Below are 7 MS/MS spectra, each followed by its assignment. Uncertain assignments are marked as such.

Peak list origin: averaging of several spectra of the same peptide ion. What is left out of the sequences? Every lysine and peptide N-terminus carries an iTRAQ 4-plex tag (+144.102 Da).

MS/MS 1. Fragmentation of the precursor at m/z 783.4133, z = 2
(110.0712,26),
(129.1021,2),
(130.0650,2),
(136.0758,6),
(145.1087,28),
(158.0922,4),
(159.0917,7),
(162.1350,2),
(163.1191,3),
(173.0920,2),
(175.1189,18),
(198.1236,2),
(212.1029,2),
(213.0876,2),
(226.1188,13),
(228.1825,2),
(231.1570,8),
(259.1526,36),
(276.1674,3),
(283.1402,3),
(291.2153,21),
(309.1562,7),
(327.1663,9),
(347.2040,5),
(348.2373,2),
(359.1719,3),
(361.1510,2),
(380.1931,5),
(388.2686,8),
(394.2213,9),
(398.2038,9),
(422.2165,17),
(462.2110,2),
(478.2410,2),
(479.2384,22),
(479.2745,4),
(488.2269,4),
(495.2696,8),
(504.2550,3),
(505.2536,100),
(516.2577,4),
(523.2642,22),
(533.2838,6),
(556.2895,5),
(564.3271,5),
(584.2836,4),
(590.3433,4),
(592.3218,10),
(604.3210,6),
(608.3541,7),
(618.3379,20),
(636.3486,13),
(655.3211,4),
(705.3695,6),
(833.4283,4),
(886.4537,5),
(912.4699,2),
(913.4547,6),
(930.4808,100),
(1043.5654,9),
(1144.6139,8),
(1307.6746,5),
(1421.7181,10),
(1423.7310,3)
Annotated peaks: 175.1189 (y1) | 276.1674 (y2) | 347.2040 (y3) | 533.2838 (y4) | 604.3210 (y5) | 705.3695 (y6) | 833.4283 (y7) | 930.4808 (y8) | 1043.5654 (y9) | 1144.6139 (y10) | 1307.6746 (y11) | 259.1526 (b1) | 422.2165 (b2) | 523.2642 (b3) | 636.3486 (b4) | 158.0922 (y1-NH3) | 516.2577 (y4-NH3) | 912.4699 (y8-H2O) | 913.4547 (y8-NH3) | 505.2536 (b3-H2O) | 618.3379 (b4-H2O) | 231.1570 (a1) | 394.2213 (a2) | 495.2696 (a3) | 608.3541 (a4) | 173.0920 (internal TA) | 198.1236 (internal PQ-CO) | 226.1188 (internal PQ) | 309.1562 (internal PQT-H2O) | 327.1663 (internal PQT) | 359.1719 (internal TAW) | 398.2038 (internal PQTA) | 584.2836 (internal PQTAW) | 655.3211 (internal PQTAWA) | 136.0758 (imm. Y) | 159.0917 (imm. W) | 145.1087 (cleaved tag)
Possible identities:
1) NYTIPQTAWATR - 99%
Intensity explained: 76% | Bond coverage: 11 of 11

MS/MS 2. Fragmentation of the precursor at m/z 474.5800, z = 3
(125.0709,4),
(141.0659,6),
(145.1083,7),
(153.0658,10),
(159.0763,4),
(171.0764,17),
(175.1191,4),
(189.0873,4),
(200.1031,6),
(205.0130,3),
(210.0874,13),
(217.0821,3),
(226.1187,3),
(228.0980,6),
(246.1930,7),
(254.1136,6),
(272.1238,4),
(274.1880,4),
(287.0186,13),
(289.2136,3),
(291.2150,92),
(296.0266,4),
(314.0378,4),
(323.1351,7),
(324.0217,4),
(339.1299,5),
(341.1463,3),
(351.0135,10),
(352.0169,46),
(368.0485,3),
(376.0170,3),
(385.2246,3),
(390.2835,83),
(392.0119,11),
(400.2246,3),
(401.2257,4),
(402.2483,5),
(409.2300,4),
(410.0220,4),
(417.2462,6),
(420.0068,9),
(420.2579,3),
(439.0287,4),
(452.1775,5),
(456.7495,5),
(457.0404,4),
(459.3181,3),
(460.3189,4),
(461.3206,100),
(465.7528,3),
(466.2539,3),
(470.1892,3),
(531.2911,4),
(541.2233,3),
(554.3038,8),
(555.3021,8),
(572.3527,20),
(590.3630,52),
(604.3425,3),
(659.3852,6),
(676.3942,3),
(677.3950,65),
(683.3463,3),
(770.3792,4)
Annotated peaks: 175.1191 (y1) | 417.2462 (y3) | 554.3038 (y4) | 683.3463 (y5) | 770.3792 (y6) | 401.2257 (b2) | 555.3021 (b4) | 145.1083 (cleaved tag)
Possible identities:
1) QQPGPSEHIER - 90%
Intensity explained: 6% | Bond coverage: 7 of 10

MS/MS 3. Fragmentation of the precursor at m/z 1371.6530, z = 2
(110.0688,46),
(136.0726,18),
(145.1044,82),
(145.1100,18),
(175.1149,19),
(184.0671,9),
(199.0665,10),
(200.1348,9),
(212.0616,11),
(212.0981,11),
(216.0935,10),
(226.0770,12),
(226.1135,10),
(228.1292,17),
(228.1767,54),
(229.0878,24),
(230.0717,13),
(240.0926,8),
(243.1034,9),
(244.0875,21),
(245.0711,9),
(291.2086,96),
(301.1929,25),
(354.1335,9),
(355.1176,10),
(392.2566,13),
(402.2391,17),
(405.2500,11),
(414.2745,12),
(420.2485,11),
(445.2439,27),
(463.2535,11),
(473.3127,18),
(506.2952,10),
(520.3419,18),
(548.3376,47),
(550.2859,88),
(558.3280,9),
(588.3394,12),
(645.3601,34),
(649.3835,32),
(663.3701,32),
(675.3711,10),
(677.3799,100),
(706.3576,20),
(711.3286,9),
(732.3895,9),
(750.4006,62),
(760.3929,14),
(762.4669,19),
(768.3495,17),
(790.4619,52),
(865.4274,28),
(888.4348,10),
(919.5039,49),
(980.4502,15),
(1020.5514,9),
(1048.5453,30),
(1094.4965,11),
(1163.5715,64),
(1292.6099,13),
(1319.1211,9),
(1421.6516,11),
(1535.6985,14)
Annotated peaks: 550.2859 (y4) | 663.3701 (y5) | 750.4006 (y6) | 865.4274 (y7) | 980.4502 (y8) | 1094.4965 (y9) | 548.3376 (b2) | 677.3799 (b3) | 790.4619 (b4) | 919.5039 (b5) | 1048.5453 (b6) | 1163.5715 (b7) | 1292.6099 (b8) | 1421.6516 (b9) | 1535.6985 (b10) | 768.3495 (b10 2+) | 1319.1211 (b19 2+) | 645.3601 (y5-H2O) | 732.3895 (y6-H2O) | 520.3419 (a2) | 649.3835 (a3) | 762.4669 (a4) | 1020.5514 (a6) | 200.1348 (internal NL-CO) | 216.0935 (internal EN-CO) | 226.0770 (internal EN-H2O) | 228.1292 (internal NL) | 230.0717 (internal ND) | 244.0875 (internal EN) | 245.0711 (internal ED) | 402.2391 (internal KE) | 445.2439 (internal KGD) | 473.3127 (internal SLK) | 558.3280 (internal LKGD) | 588.3394 (internal DSLK) | 145.1100 (cleaved tag)
Possible identities:
1) MKELEEDEENLNDDSLKGDS - 99%
Intensity explained: 62% | Bond coverage: 16 of 19

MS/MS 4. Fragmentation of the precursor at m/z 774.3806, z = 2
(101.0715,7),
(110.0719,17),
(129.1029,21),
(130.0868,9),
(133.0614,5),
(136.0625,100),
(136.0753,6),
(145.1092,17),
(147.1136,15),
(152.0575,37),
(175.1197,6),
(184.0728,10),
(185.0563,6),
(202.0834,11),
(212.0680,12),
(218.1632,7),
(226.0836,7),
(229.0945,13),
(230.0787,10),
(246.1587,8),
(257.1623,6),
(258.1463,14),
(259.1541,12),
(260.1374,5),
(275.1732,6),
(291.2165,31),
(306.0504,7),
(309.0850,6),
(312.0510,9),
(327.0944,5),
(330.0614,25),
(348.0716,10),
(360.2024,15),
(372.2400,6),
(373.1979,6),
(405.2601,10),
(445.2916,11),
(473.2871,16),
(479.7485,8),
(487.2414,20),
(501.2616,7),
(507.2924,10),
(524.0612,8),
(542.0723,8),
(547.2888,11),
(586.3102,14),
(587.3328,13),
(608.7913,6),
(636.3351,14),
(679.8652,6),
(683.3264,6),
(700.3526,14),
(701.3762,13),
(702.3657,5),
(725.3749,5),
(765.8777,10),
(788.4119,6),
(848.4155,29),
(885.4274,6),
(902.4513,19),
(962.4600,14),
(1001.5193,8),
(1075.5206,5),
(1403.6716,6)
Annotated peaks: 291.2165 (y1) | 507.2924 (y3) | 636.3351 (y4) | 848.4155 (y6) | 962.4600 (y7) | 259.1541 (b1) | 373.1979 (b2) | 487.2414 (b3) | 586.3102 (b4) | 700.3526 (b5) | 683.3264 (b5-NH3) | 765.8777 (p-NH3 2+) | 145.1092 (cleaved tag)
Possible identities:
1) NNNVNPDESEK - 99%
Intensity explained: 25% | Bond coverage: 8 of 10

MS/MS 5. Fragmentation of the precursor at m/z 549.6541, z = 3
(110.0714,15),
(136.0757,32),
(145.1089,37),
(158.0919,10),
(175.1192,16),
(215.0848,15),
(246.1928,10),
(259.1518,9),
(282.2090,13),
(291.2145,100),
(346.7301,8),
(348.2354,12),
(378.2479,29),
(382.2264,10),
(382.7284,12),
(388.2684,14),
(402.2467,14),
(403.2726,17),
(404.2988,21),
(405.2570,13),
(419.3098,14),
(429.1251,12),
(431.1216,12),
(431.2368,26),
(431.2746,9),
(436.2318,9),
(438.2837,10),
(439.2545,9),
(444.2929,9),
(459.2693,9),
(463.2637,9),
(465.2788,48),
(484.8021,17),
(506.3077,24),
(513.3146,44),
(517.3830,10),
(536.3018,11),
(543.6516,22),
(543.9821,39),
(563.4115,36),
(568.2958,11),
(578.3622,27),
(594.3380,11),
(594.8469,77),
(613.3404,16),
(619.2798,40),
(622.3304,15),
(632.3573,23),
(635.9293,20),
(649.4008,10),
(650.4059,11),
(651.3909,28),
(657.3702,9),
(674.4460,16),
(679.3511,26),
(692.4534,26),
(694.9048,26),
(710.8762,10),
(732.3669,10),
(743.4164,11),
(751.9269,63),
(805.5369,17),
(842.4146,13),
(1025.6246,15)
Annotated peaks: 291.2145 (y1) | 563.4115 (y2) | 282.2090 (y2 2+) | 692.4534 (y3) | 346.7301 (y3 2+) | 805.5369 (y4) | 403.2726 (y4 2+) | 484.8021 (y5 2+) | 1025.6246 (y6) | 513.3146 (y6 2+) | 594.8469 (y7 2+) | 651.3909 (y8 2+) | 694.9048 (y9 2+) | 259.1518 (b1) | 459.2693 (b3) | 622.3304 (b4) | 679.3511 (b5) | 842.4146 (b6) | 674.4460 (y3-H2O) | 431.2746 (a3) | 594.3380 (a4) | 543.6516 (p-H2O 3+) | 543.9821 (p-NH3 3+) | 402.2467 (internal EK) | 136.0757 (imm. Y) | 145.1089 (cleaved tag)
Possible identities:
1) NSLYGYIEKK - 99%
Intensity explained: 51% | Bond coverage: 9 of 9

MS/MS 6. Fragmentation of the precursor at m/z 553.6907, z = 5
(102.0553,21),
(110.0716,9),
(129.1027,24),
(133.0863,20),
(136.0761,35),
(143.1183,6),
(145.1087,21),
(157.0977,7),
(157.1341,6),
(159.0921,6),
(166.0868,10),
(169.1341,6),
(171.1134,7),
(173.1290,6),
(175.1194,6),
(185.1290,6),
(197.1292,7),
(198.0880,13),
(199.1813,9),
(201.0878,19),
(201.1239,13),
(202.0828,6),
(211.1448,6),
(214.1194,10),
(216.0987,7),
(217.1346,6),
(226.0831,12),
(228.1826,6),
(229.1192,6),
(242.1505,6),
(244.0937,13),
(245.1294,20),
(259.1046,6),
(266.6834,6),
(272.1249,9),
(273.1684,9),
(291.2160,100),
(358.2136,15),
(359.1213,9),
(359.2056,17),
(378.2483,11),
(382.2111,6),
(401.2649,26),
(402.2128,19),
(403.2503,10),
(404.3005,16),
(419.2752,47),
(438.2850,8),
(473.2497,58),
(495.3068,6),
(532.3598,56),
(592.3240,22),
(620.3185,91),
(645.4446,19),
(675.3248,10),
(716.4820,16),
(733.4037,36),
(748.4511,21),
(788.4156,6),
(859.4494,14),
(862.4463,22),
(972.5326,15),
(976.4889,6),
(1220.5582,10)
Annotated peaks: 291.2160 (y1) | 419.2752 (y2) | 532.3598 (y3) | 266.6834 (y3 2+) | 645.4446 (y4) | 716.4820 (y5) | 273.1684 (b1) | 402.2128 (b2) | 473.2497 (b3) | 620.3185 (b4) | 733.4037 (b5) | 862.4463 (b6) | 976.4889 (b7) | 1220.5582 (b9) | 401.2649 (y2-H2O) | 592.3240 (a4) | 143.1183 (internal LG-CO) | 157.1341 (internal AL-CO) | 171.1134 (internal LG) | 173.1290 (internal SL-CO) | 185.1290 (internal AL) | 198.0880 (internal GSA-H2O) | 201.0878 (internal EA) | 201.1239 (internal SL) | 202.0828 (internal NS) | 216.0987 (internal GSA) | 226.0831 (internal EN-H2O) | 229.1192 (internal DL) | 242.1505 (internal LQ) | 244.0937 (internal EN) | 259.1046 (internal GNS) | 272.1249 (internal AEA) | 359.1213 (internal NED) | 102.0553 (imm. E) | 145.1087 (cleaved tag)
Possible identities:
1) QEAFLENEDLGNSLGSAEALLQK - 99%
Intensity explained: 68% | Bond coverage: 13 of 22

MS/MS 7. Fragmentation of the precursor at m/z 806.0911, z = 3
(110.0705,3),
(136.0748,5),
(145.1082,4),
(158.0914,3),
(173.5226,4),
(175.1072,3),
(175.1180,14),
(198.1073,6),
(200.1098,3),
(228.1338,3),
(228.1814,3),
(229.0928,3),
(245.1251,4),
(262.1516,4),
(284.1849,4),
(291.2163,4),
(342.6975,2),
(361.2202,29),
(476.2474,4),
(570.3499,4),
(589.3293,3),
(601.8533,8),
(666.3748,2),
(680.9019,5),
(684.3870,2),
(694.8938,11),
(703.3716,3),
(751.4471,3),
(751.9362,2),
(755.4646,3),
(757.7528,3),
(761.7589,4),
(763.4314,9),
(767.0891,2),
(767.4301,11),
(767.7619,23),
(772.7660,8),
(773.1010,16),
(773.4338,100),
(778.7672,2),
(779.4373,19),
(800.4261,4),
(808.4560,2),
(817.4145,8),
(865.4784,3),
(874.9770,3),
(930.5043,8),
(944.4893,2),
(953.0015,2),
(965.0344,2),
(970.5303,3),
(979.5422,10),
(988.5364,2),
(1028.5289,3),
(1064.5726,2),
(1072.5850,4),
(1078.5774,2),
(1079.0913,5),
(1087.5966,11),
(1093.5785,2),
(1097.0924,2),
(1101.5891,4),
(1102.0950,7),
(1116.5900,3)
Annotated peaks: 175.1180 (y1) | 262.1516 (y2) | 361.2202 (y3) | 476.2474 (y4) | 589.3293 (y5) | 703.3716 (y6) | 817.4145 (y7) | 930.5043 (y8) | 601.8533 (y9 2+) | 666.3748 (y10 2+) | 694.8938 (y11 2+) | 874.9770 (y14 2+) | 800.4261 (b11 2+) | 158.0914 (y1-NH3) | 245.1251 (y2-NH3) | 953.0015 (y16-H3PO4 2+) | 570.3499 (b4-H3PO4) | 684.3870 (b5-H3PO4) | 342.6975 (b5-H3PO4 2+) | 1116.5900 (b9-H3PO4) | 751.4471 (b11-H3PO4 2+) | 808.4560 (b12-H3PO4 2+) | 865.4784 (b13-H3PO4 2+) | 979.5422 (b15-H3PO4 2+) | 1072.5850 (b17-H3PO4 2+) | 773.4338 (p-H3PO4 3+) | 228.1338 (internal LN) | 229.0928 (internal NN) | 145.1082 (cleaved tag) | 751.9362 (b11-H3PO4 2+ iso1)
Possible identities:
1) RISS(ph)NVFGEKLNNLDVSR - 55%
2) RIS(ph)SNVFGEKLNNLDVSR - 45%
The doubt is over which residue is modified.

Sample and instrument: The sample was obtained from Plasmodium falciparum. The fragments were produced by HCD.